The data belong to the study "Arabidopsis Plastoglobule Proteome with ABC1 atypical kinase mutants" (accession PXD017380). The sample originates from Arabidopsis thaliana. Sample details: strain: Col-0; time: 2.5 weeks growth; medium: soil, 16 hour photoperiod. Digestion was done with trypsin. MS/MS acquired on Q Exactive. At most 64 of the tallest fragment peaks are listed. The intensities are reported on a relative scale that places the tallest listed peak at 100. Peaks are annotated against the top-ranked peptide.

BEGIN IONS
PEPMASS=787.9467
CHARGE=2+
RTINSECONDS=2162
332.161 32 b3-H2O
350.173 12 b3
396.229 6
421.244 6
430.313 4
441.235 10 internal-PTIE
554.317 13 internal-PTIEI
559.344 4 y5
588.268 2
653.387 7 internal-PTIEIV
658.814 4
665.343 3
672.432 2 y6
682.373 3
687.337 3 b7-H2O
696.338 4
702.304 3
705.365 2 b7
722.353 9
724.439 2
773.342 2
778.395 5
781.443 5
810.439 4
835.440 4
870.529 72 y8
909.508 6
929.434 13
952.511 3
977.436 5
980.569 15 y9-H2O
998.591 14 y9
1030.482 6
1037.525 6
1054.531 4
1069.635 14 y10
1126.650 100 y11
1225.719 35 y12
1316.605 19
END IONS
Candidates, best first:
* YSVVGAQPTIEIVAK (0.99)
Elemental formula: C72H119N17O22; Intensity explained: 73%; Bonds covered: 7 of 14; Measured neutral mass: 1573.879 Da; Order not shown by the fragments: Y1-V3, P8-T9, E11-K15